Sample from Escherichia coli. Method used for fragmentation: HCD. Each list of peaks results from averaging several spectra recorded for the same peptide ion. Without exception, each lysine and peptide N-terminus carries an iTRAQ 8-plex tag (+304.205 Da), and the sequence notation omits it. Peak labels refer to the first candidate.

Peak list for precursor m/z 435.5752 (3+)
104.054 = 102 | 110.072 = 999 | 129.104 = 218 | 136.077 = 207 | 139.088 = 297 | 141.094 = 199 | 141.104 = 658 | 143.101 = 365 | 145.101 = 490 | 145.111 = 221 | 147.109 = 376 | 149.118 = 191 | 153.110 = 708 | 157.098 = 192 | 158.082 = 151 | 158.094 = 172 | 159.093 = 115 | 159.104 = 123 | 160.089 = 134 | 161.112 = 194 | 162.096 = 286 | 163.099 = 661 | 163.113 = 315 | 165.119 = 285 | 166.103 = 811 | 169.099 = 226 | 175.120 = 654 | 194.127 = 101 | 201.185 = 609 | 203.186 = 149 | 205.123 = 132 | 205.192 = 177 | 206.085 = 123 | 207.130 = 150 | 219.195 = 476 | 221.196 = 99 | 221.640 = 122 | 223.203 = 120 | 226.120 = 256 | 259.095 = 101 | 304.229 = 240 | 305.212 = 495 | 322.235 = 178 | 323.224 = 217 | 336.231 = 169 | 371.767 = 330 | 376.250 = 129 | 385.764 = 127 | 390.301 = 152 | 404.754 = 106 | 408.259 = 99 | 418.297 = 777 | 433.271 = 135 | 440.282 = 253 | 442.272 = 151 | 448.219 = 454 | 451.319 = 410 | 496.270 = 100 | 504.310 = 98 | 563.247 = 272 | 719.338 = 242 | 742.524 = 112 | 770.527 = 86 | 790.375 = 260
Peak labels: y(1) +R at 175.120; y(4) +TGD at 448.219; y(5) +D at 563.247; y(7) +GV at 719.338; y(8) +A at 790.375; b(1) +I at 418.297; y(1)-NH3 at 158.094; a(1) at 390.301; whole tag at 305.212
Assignment: IPAGVDTGDR (prob. 0.99)
Modifications: only the fixed ones; Calculated mass: 1303.7039 Da; Matched intensity: 20%; Protein match: Chaperone protein DnaJ (dnaJ, P08622); Residues: 216-225